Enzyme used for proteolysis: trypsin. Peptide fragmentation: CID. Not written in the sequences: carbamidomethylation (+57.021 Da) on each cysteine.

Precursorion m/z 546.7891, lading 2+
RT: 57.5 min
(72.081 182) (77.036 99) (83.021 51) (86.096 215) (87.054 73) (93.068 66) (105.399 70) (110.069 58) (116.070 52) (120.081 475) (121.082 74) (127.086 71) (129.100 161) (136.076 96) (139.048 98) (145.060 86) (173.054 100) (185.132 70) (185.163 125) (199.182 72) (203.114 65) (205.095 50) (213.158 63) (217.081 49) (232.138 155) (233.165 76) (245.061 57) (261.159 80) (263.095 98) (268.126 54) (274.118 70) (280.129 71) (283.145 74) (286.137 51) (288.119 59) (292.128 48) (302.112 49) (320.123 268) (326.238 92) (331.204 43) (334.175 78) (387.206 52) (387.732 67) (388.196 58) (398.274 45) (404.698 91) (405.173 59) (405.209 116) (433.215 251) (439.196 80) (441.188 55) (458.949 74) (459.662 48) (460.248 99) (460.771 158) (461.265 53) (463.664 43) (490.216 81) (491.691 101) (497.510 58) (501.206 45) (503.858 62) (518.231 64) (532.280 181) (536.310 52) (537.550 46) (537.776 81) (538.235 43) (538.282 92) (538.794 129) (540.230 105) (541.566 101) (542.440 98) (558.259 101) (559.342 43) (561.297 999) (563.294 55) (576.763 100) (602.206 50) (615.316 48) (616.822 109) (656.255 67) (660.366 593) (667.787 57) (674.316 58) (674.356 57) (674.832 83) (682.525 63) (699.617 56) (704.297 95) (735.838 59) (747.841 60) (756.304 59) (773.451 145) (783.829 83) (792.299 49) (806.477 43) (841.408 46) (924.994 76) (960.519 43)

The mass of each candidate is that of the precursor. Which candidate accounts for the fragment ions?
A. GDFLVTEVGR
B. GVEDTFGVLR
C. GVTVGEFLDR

Candidate A, GDFLVTEVGR.

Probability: 0.99
Marked peaks:
immonium V	72.081
immonium L/I	86.096
immonium F	120.081
immonium F 13C	121.082
a(2)	145.060
b(2)	173.054
internal-LV-CO	185.163
internal-LV	213.158
y(2)	232.138
internal-FL-CO	233.165
internal-FL	261.159
internal-EVG-H2O	268.126
internal-EVG	286.137
a(3)	292.128
b(3)-H2O	302.112
b(3)	320.123
y(3)	331.204
a(4)	405.209
b(4)	433.215
y(4)	460.248
y(8)++	460.771
b(5)	532.280
precursor-H2O++	537.776
precursor-NH3++	538.282
y(5)	561.297
b(6)-H2O	615.316
y(6)	660.366
y(7)	773.451